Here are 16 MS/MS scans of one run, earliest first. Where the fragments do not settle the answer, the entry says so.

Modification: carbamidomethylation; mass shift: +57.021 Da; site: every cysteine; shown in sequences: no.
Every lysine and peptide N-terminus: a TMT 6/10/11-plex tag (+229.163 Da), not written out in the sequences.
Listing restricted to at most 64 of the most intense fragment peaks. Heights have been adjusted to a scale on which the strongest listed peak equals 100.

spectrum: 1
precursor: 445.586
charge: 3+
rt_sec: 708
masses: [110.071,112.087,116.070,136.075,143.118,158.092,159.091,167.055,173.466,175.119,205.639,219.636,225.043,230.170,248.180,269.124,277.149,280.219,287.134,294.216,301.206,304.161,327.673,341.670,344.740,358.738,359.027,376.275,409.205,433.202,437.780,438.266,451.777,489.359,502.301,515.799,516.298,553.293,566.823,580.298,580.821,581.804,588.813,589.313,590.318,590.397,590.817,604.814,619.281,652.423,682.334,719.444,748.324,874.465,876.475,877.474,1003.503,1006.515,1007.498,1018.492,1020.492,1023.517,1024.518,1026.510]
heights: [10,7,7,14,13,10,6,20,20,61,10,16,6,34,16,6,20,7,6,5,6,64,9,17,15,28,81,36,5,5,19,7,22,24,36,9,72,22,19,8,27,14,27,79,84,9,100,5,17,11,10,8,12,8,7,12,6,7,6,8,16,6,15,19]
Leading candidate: AHDEYLK isolated at M+1, 0.80 / something else, 0.20
Marked peaks: 110.071 = H immonium, 136.075 = Y immonium, 219.636 = b2 2+, 230.170 = cleaved tag, 277.149 = b3 2+, 301.206 = b1, 341.670 = b4 2+, 376.275 = y1, 438.266 = b2, 489.359 = y2, 553.293 = b3, 652.423 = y3, 682.334 = b4

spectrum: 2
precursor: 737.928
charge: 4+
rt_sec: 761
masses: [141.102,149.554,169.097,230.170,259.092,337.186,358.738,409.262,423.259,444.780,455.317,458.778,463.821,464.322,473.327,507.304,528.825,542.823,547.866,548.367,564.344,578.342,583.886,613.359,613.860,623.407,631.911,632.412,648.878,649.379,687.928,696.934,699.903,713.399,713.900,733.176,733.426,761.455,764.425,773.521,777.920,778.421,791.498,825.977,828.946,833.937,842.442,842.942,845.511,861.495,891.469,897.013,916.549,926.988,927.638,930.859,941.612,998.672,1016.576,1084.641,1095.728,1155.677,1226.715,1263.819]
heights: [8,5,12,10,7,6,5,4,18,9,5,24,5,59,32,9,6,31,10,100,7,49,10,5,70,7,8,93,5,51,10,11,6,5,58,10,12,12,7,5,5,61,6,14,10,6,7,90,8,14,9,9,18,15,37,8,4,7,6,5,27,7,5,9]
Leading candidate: KEEAPAAAAEEEPAPAPKPK isolated at M+1, 0.99
Protein: Elongation factor 1-gamma-like protein (CTHT_0067860, G0SGX0)
Marked peaks: 141.102 = int(AP-CO), 169.097 = int(AP), 230.170 = cleaved tag, 259.092 = int(EE), 337.186 = int(PAPA), 358.738 = b2 2+, 423.259 = b3 2+, 455.317 = y2-H2O, 458.778 = b4 2+, 464.322 = y4 2+, 473.327 = y2, 507.304 = b5 2+, 542.823 = b6 2+, 548.367 = y6 2+, 578.342 = b7 2+, 583.886 = y7 2+, 613.860 = b8 2+, 623.407 = int(PAPK), 632.412 = y8 2+, 649.379 = b9 2+, 687.928 = y9-H2O 2+, 696.934 = y9 2+, 713.900 = b10 2+, 733.176 = prec-H2O 4+, 733.426 = prec-NH3 4+, 761.455 = y10 2+, 778.421 = b11 2+, 791.498 = int(PAPAPK), 825.977 = y11 2+, 833.937 = b12-H2O 2+, 842.942 = b12 2+, 845.511 = b3, 861.495 = y12 2+, 891.469 = b13 2+, 897.013 = y13 2+, 916.549 = b4, 926.988 = b14 2+, 927.638 = y4, 998.672 = y5, 1016.576 = y16 2+, 1084.641 = b6, 1095.728 = y6, 1155.677 = b7, 1226.715 = b8, 1263.819 = y8

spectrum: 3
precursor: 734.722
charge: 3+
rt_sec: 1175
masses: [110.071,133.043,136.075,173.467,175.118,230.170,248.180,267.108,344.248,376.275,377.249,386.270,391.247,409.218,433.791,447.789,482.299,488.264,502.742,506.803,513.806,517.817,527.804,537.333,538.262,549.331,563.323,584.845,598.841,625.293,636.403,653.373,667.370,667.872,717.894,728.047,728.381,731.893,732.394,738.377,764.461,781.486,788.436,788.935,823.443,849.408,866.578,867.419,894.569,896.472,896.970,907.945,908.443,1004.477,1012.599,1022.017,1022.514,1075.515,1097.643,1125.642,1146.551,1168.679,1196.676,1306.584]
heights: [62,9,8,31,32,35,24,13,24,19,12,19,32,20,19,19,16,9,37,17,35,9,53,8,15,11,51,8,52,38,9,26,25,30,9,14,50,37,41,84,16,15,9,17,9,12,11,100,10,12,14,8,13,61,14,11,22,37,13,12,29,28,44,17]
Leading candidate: RPAVQLCAAHELSEFSR isolated at M+2, 0.99
Protein: Synaptobrevin homolog YKT6 (CTHT_0026260, G0S6C4)
Marked peaks: 110.071 = H immonium, 133.043 = C(cam) immonium, 175.118 = y1, 230.170 = cleaved tag, 267.108 = int(HE), 386.270 = b1, 391.247 = b5 2+, 409.218 = y3, 447.789 = b6 2+, 502.742 = y8 2+, 527.804 = b7 2+, 537.333 = b3-NH3, 538.262 = y4, 563.323 = b8 2+, 598.841 = b9 2+, 625.293 = y5, 636.403 = b4-NH3, 667.370 = b10 2+, 667.872 = b10 2+ iso1, 728.047 = prec-H2O 3+, 728.381 = prec-NH3 3+, 731.893 = b11 2+, 732.394 = b11 2+ iso1, 738.377 = y6, 764.461 = b5-NH3, 781.486 = b5, 788.436 = b12 2+, 788.935 = b12 2+ iso1, 823.443 = b13-NH3 2+, 849.408 = y7-H2O, 866.578 = a6, 867.419 = y7, 894.569 = b6, 896.472 = b14 2+, 896.970 = b14 2+ iso1, 907.945 = y16 2+, 908.443 = y16 2+ iso1, 1004.477 = y8, 1075.515 = y9, 1097.643 = a8, 1125.642 = b8, 1146.551 = y10, 1168.679 = a9, 1196.676 = b9, 1306.584 = y11

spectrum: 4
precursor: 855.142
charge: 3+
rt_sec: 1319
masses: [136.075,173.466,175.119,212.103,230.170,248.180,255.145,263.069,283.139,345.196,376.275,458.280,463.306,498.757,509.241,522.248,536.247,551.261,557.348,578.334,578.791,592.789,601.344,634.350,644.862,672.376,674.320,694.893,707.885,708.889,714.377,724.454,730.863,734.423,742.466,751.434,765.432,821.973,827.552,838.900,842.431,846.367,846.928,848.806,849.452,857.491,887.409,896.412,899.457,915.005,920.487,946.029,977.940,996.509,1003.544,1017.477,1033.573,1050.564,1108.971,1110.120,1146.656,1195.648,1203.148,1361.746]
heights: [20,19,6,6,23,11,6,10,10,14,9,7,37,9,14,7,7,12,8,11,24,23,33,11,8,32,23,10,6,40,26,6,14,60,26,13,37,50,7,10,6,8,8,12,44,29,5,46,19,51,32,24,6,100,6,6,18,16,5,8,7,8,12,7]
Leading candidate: DIVDGKDSQILAN(deam)GVDSK isolated at M+1, 0.90
Protein: Putative ribosomal protein (CTHT_0026460, G0S6J7)
Marked peaks: 230.170 = cleaved tag, 345.196 = b1, 376.275 = y1, 458.280 = b2, 463.306 = y2, 557.348 = b3, 578.334 = y3, 601.344 = b7 2+, 644.862 = b8 2+, 672.376 = b4, 708.889 = b9 2+, 734.423 = y5, 765.432 = b10 2+, 821.973 = b11 2+, 848.806 = prec-H2O 3+, 849.452 = y6, 857.491 = b12 2+, 915.005 = b13 2+, 920.487 = y7, 946.029 = y14 2+, 1003.544 = y15 2+, 1033.573 = y8, 1050.564 = b16 2+, 1146.656 = y9, 1361.746 = y11

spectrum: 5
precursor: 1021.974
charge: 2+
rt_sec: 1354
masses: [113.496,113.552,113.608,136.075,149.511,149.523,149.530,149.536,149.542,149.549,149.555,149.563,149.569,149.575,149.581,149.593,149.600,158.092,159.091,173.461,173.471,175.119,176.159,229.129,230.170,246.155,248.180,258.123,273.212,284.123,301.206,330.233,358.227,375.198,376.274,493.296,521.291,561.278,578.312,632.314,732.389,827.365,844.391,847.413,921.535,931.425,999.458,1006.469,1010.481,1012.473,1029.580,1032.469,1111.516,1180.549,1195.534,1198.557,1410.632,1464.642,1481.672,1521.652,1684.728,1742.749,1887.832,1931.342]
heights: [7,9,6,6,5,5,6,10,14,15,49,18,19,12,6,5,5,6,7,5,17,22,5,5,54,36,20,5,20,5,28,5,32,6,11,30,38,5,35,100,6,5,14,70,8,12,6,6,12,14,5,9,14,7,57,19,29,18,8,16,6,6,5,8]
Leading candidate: AGYGPGDYTSPDAWEAR isolated at M+1, 0.99
Protein: Glutathione synthetase (CTHT_0023990, G0S540)
Marked peaks: 136.075 = Y immonium, 158.092 = y1-NH3, 159.091 = W immonium, 175.119 = y1, 229.129 = y2-NH3, 230.170 = cleaved tag, 246.155 = y2, 258.123 = int(AW), 273.212 = a1, 284.123 = int(PDA), 301.206 = b1, 330.233 = a2, 358.227 = b2, 375.198 = y3, 493.296 = a3, 521.291 = b3, 561.278 = y4, 578.312 = b4, 632.314 = y5, 732.389 = b6, 827.365 = y7-NH3, 844.391 = y7, 847.413 = b7, 931.425 = y8, 1010.481 = b8, 1012.473 = prec-H2O 2+, 1032.469 = y9, 1111.516 = b9, 1180.549 = b10-H2O, 1195.534 = y10, 1198.557 = b10, 1410.632 = b12, 1464.642 = y13, 1481.672 = b13, 1521.652 = y14, 1684.728 = y15

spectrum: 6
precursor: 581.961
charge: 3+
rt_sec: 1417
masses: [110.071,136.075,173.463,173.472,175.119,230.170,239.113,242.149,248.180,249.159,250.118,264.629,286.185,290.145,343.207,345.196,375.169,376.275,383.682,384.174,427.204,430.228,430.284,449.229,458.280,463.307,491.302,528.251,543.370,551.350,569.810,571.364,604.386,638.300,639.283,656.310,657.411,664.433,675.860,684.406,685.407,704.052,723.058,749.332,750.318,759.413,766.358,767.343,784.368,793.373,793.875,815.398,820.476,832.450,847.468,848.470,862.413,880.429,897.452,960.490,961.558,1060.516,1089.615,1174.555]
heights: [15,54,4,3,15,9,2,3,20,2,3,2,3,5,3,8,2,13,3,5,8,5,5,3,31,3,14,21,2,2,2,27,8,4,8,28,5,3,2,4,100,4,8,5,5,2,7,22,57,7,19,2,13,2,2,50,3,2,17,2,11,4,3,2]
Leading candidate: no peptide assigned

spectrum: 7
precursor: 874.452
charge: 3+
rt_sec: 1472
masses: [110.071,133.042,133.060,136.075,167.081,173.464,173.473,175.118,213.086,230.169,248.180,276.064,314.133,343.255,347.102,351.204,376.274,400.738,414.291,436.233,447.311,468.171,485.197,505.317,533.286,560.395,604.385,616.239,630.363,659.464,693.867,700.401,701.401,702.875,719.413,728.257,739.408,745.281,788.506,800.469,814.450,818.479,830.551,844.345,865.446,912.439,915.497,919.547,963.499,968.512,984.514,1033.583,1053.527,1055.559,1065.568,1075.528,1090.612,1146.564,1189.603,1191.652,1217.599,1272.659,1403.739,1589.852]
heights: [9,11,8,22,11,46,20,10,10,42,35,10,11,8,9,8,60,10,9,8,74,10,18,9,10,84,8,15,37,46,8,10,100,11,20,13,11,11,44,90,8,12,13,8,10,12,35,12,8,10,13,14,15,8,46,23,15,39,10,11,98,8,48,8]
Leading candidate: IASEAVN(deam)CAAPDTGNMEVLAK isolated at M+1, 0.90
Protein: Dehydrogenase-like protein (CTHT_0028640, G0S7S4)
Marked peaks: 133.042 = C(cam) immonium, 213.086 = int(PD), 230.169 = cleaved tag, 276.064 = int(N(deam)C), 314.133 = int(PDT), 343.255 = b1, 347.102 = int(N(deam)CA), 376.274 = y1, 414.291 = b2, 447.311 = y2, 485.197 = int(PDTGN), 560.395 = y3, 616.239 = int(PDTGNM), 630.363 = b4, 659.464 = y4, 701.401 = b5, 788.506 = y5, 800.469 = b6, 915.497 = b7, 919.547 = y6, 1033.583 = y7, 1075.528 = b8, 1090.612 = y8, 1146.564 = b9, 1189.603 = a10, 1191.652 = y9, 1217.599 = b10, 1403.739 = y11

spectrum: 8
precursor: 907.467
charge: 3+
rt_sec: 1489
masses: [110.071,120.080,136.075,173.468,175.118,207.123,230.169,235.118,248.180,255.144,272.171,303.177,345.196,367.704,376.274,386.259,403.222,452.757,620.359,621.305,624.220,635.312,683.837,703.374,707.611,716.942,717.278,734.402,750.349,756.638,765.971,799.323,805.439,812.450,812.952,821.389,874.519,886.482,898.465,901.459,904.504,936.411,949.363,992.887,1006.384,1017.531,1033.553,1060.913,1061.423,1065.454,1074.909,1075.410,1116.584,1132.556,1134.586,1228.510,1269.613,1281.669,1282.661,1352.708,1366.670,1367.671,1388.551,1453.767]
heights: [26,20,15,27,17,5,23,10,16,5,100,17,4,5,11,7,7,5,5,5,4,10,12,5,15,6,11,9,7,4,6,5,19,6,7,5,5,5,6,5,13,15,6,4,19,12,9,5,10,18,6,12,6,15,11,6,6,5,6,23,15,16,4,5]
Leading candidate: LYNNAVETFAPHDNTVTLADGAR isolated at M+2, 0.90
Protein: FAD/NAD(P)-binding domain-containing protein (CTHT_0049480, G0SBA1)
Marked peaks: 110.071 = H immonium, 120.080 = F immonium, 136.075 = Y immonium, 175.118 = y1, 230.169 = cleaved tag, 303.177 = y3, 620.359 = b3, 635.312 = y12 2+, 683.837 = y13 2+, 703.374 = y7, 734.402 = b4, 805.439 = b5, 904.504 = b6, 1017.531 = y10, 1033.553 = b7, 1116.584 = b8-H2O, 1132.556 = y11, 1269.613 = y12, 1281.669 = b9, 1282.661 = b9 iso1, 1352.708 = b10, 1366.670 = y13, 1367.671 = y13 iso1

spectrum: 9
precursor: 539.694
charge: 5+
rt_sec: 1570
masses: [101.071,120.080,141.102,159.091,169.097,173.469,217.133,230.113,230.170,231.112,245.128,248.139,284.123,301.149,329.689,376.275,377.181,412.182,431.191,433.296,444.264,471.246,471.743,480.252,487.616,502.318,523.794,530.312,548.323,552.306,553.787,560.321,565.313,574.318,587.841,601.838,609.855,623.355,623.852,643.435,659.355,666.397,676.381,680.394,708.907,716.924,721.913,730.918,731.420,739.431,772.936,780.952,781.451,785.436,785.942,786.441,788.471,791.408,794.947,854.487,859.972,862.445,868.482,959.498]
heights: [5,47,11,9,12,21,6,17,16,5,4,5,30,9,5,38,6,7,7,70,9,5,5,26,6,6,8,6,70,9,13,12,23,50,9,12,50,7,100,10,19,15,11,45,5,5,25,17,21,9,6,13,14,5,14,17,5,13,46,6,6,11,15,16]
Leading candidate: VDTTRPFTVITQFPADQN(deam)GK, 0.99
Protein: Glucanase (CTHT_0045780, G0S9G3)
Marked peaks: 101.071 = Q immonium, 120.080 = F immonium, 141.102 = int(PA-CO), 169.097 = int(PA), 217.133 = int(PF-CO), 230.113 = int(TQ), 230.170 = cleaved tag, 245.128 = int(PF), 284.123 = int(PAD), 376.275 = y1, 377.181 = int(TQF), 412.182 = int(PADQ), 431.191 = int(FPAD), 433.296 = y2, 444.264 = b2, 471.246 = y7-H2O 2+, 471.743 = y7-NH3 2+, 480.252 = y7 2+, 523.794 = b7 2+, 530.312 = y3-H2O, 548.323 = y3, 553.787 = y8 2+, 565.313 = b8-H2O 2+, 574.318 = b8 2+, 623.852 = b9 2+, 659.355 = y4-NH3, 676.381 = y4, 680.394 = b10 2+, 721.913 = b11-H2O 2+, 730.918 = b11 2+, 731.420 = b11 2+ iso1, 785.436 = b5-NH3, 785.942 = b12-H2O 2+, 786.441 = b12-NH3 2+, 791.408 = y5, 794.947 = b12 2+, 859.972 = b13-NH3 2+, 862.445 = y6, 868.482 = b13 2+, 959.498 = y7

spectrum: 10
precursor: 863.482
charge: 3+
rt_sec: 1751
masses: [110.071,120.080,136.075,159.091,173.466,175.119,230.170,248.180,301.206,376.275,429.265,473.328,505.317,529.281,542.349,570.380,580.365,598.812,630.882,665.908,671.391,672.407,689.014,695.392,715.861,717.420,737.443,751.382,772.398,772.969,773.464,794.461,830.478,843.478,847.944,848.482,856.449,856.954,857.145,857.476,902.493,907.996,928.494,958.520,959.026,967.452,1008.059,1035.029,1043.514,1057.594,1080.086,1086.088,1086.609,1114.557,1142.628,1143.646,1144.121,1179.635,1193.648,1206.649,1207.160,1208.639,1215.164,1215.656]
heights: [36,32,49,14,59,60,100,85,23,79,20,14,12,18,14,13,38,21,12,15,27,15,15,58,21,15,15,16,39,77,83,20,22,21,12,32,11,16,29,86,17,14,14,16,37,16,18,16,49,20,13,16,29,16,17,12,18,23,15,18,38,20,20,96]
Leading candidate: AQLEQEN(deam)ATLKETVVGLER isolated at M+1, 0.90
Protein: Putative microtubule binding protein (CTHT_0022150, G0S410)
Marked peaks: 175.119 = y1, 230.170 = cleaved tag, 301.206 = b1, 429.265 = b2, 542.349 = b3, 671.391 = b4, 672.407 = y6, 737.443 = y11 2+, 772.969 = y12 2+, 773.464 = y12 2+ iso1, 830.478 = y13 2+, 843.478 = b11 2+, 857.145 = prec-H2O 3+, 857.476 = prec-NH3 3+, 902.493 = y8, 907.996 = b12 2+, 928.494 = b6, 958.520 = b13 2+, 959.026 = y15 2+, 1008.059 = b14 2+, 1043.514 = b7, 1057.594 = b15 2+, 1080.086 = y17 2+, 1086.088 = b16 2+, 1114.557 = b8, 1142.628 = b17 2+, 1144.121 = y18 2+, 1207.160 = b18 2+

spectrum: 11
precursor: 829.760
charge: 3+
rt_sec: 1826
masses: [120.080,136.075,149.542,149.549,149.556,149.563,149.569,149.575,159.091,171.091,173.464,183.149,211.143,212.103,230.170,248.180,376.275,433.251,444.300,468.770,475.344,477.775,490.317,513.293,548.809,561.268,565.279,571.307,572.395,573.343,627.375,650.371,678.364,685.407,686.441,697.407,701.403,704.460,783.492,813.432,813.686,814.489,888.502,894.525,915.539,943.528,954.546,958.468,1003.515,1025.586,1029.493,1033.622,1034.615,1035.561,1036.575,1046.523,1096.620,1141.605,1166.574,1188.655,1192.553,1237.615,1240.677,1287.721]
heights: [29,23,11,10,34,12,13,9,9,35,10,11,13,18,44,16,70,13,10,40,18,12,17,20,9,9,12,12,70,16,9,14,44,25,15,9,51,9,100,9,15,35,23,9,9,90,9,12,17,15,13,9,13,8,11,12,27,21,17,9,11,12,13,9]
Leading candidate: DYGIPIFLSEYGCNHNK isolated at M+2, 0.99
Protein: 1,3-beta-glucanosyltransferase (CTHT_0035460, G0S6S8)
Marked peaks: 120.080 = F immonium, 136.075 = Y immonium, 230.170 = cleaved tag, 376.275 = y1, 490.317 = y2, 561.268 = y7 2+, 565.279 = b3, 627.375 = y3, 650.371 = a4, 678.364 = b4, 888.502 = b6, 958.468 = y6, 1035.561 = b7

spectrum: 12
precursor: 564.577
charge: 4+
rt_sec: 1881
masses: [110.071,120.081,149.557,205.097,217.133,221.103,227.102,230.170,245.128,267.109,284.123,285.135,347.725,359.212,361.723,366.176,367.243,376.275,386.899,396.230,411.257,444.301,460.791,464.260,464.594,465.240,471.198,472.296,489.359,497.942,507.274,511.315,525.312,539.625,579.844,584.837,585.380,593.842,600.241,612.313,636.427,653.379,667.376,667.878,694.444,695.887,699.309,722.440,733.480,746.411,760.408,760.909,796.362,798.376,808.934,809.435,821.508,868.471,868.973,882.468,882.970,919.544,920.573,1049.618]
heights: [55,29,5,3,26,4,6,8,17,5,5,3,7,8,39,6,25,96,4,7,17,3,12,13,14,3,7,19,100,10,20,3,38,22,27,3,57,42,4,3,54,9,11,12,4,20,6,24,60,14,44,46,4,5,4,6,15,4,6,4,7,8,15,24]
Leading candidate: EILHVVEHFGEPFIK isolated at M+3, 0.99
Protein: Importin N-terminal domain-containing protein (CTHT_0061850, G0SFF4)
Marked peaks: 110.071 = H immonium, 120.081 = F immonium, 205.097 = int(FG), 217.133 = int(PF-CO), 227.102 = int(EP), 230.170 = cleaved tag, 245.128 = int(PF), 267.109 = int(EH), 284.123 = int(GEP), 285.135 = int(HF), 359.212 = b1, 361.723 = b4 2+, 366.176 = int(VEH), 367.243 = y4 2+, 376.275 = y1, 396.230 = b8 3+, 411.257 = b5 2+, 444.301 = a2, 460.791 = b6 2+, 464.260 = b10 3+, 464.594 = b10 3+ iso1, 471.198 = int(EHFG), 472.296 = b2, 489.359 = y2, 507.274 = b11 3+, 525.312 = b7 2+, 539.625 = b12 3+, 584.837 = b8-H2O 2+, 585.380 = b3, 593.842 = b8 2+, 636.427 = y3, 667.376 = b9 2+, 667.878 = b9 2+ iso1, 694.444 = a4, 695.887 = b10 2+, 722.440 = b4, 733.480 = y4, 760.408 = b11 2+, 760.909 = b11 2+ iso1, 808.934 = b12 2+, 809.435 = b12 2+ iso1, 821.508 = b5, 882.468 = b13 2+, 882.970 = b13 2+ iso1, 919.544 = y6, 920.573 = b6, 1049.618 = b7

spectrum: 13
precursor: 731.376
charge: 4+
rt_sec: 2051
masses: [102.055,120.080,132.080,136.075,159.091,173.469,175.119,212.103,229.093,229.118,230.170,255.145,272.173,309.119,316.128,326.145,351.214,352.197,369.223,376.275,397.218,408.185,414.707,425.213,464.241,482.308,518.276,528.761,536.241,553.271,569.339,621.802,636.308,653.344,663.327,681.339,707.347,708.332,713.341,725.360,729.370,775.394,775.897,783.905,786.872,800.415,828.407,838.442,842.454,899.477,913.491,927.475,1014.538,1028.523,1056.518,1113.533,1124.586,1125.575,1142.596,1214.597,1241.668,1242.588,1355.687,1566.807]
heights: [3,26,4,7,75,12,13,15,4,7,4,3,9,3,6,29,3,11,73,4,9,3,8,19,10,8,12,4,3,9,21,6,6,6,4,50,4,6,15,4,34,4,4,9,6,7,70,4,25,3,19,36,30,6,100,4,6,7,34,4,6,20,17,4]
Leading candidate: NSSYFVEWIPNNVQTALCSIPPR isolated at M+1, 0.99
Protein: Tubulin beta chain (CTHT_0041050, G0SA54)
Marked peaks: 102.055 = E immonium, 120.080 = F immonium, 136.075 = Y immonium, 159.091 = W immonium, 175.119 = y1, 212.103 = int(PN), 229.093 = int(NN), 229.118 = int(VE), 230.170 = cleaved tag, 255.145 = y2-NH3, 272.173 = y2, 316.128 = int(EW), 326.145 = int(PNN), 351.214 = y3-H2O, 352.197 = y3-NH3, 369.223 = y3, 425.213 = int(PNNV), 482.308 = y4, 518.276 = b3, 553.271 = int(PNNVQ), 569.339 = y5, 653.344 = a4, 663.327 = b4-H2O, 681.339 = b4, 729.370 = y6, 775.394 = y14-NH3 2+, 775.897 = y14-NH3 2+ iso1, 783.905 = y14 2+, 800.415 = a5, 828.407 = b5, 842.454 = y7, 899.477 = a6, 913.491 = y8, 927.475 = b6, 1014.538 = y9, 1028.523 = a7, 1056.518 = b7, 1124.586 = y10-H2O, 1125.575 = y10-NH3, 1142.596 = y10, 1214.597 = a8, 1241.668 = y11, 1242.588 = b8, 1355.687 = b9

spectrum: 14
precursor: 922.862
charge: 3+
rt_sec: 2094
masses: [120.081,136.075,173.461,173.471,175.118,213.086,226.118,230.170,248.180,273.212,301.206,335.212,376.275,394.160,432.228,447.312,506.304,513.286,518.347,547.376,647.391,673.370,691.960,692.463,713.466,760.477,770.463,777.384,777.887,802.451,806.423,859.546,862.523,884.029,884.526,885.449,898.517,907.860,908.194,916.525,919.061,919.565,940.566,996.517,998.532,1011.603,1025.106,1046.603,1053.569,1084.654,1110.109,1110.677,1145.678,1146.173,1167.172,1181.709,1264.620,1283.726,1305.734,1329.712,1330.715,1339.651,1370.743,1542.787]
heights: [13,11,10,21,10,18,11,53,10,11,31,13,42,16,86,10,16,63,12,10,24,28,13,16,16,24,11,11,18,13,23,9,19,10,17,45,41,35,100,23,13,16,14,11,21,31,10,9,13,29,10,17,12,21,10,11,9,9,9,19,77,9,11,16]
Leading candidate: LQLADQIVATLGNDPQVIEAAK isolated at M+1, 0.95
Protein: Circumsporozoite protein (CTHT_0017850, G0S2N3)
Marked peaks: 230.170 = cleaved tag, 376.275 = y1, 447.312 = y2, 518.347 = y3, 647.391 = y4, 760.477 = y5, 770.463 = b5, 859.546 = y6, 898.517 = b6, 916.525 = prec-H2O 3+, 1011.603 = b7, 1084.654 = y8, 1110.677 = b8, 1181.709 = b9, 1370.743 = y11

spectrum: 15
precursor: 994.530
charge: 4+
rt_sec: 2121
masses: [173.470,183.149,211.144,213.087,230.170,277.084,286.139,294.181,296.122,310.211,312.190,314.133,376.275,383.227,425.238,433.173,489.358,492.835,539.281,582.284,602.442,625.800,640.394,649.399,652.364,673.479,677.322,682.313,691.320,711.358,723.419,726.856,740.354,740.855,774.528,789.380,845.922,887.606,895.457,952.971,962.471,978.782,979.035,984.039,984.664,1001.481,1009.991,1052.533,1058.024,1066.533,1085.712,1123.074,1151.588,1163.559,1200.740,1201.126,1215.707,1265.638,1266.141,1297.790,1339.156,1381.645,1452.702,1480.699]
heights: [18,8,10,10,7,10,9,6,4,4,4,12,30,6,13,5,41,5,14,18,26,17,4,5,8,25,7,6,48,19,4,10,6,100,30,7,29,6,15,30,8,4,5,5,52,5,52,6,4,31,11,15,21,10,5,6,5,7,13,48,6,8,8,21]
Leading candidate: FRGESGANDSMVPLVDNLLGVEM(ox)PDTPLTAILK isolated at M+1, 0.99
Protein: Indoleamine 2,3-dioxygenase-like protein (CTHT_0051700, G0SDG5)
Marked peaks: 183.149 = int(PL-CO), 211.144 = int(PL), 213.087 = int(PD), 230.170 = cleaved tag, 277.084 = int(EM(ox)), 286.139 = int(GVE), 294.181 = int(TPL-H2O), 296.122 = int(PDT-H2O), 310.211 = int(VPL), 312.190 = int(TPL), 314.133 = int(PDT), 376.275 = y1, 383.227 = int(PLTA), 425.238 = int(PLVD), 433.173 = int(DSMV), 489.358 = y2, 492.835 = y7 2+, 539.281 = int(PLVDN), 582.284 = b9 2+, 602.442 = y3, 625.800 = b10 2+, 640.394 = y10-H2O 2+, 649.399 = y10 2+, 652.364 = int(PLVDNL), 673.479 = y4, 682.313 = b11-H2O 2+, 691.320 = b11 2+, 740.855 = b12 2+, 774.528 = y5, 789.380 = b13 2+, 845.922 = b14 2+, 887.606 = y6, 895.457 = b15 2+, 952.971 = b16 2+, 984.664 = y7, 1001.481 = b17-NH3 2+, 1009.991 = b17 2+, 1058.024 = b18-NH3 2+, 1066.533 = b18 2+, 1085.712 = y8, 1123.074 = b19 2+, 1151.588 = b20 2+, 1163.559 = b9, 1200.740 = y9, 1201.126 = b21 2+, 1265.638 = b22 2+, 1266.141 = b22 2+ iso1, 1297.790 = y10, 1339.156 = b23 2+, 1381.645 = b11, 1452.702 = a12, 1480.699 = b12

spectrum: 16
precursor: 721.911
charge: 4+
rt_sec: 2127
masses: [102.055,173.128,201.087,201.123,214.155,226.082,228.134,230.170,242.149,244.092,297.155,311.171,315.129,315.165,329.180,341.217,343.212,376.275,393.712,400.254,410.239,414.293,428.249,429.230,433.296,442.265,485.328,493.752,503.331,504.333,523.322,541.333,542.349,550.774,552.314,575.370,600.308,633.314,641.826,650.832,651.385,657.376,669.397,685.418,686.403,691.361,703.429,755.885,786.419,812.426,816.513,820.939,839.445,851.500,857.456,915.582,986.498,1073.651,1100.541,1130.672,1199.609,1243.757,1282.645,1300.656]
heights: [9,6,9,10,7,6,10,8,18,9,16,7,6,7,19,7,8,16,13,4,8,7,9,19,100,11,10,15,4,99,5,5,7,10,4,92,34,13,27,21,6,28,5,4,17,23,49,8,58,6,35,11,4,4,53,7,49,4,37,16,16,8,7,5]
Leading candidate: LAAGDEAENVTVQIIGGTVLQAAGK isolated at M+1, 0.99
Protein: Coatomer subunit epsilon (CTHT_0052450, G0SDN9)
Marked peaks: 102.055 = E immonium, 173.128 = int(VT-CO), 201.087 = int(EA), 201.123 = int(VT), 214.155 = int(QI-CO), 226.082 = int(EN-H2O), 228.134 = int(VQ), 230.170 = cleaved tag, 242.149 = int(QI), 244.092 = int(EN), 297.155 = int(NVT-H2O), 311.171 = int(TVQ-H2O), 315.129 = int(AEN), 315.165 = int(NVT), 329.180 = int(TVQ), 341.217 = int(VQI), 376.275 = y1, 414.293 = b2, 428.249 = int(VTVQ), 433.296 = y2, 442.265 = int(TVQI), 485.328 = b3, 504.333 = y3, 542.349 = b4, 575.370 = y4, 657.376 = b5, 686.403 = y5-NH3, 703.429 = y5, 786.419 = b6, 816.513 = y6, 839.445 = b7-H2O, 857.456 = b7, 915.582 = y7, 986.498 = b8, 1073.651 = y9, 1100.541 = b9, 1130.672 = y10, 1199.609 = b10, 1243.757 = y11, 1282.645 = b11-H2O, 1300.656 = b11

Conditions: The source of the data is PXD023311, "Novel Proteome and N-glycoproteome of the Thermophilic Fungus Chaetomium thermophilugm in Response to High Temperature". The origin of the sample is Thermochaetoides thermophila. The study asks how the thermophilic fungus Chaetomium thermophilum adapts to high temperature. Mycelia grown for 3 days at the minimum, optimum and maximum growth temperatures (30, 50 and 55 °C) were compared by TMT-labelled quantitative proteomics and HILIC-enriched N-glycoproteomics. Sample conditions: strain: CGMCC 3.17990; material: mycelium; medium: CCM medium; time: 3 days growth; temperature: 30, 50 and 55 °C mixed in one TMT set; fraction: 9. Protease for the digest: trypsin. Note that the data were acquired on Q Exactive Plus with HCD fragmentation.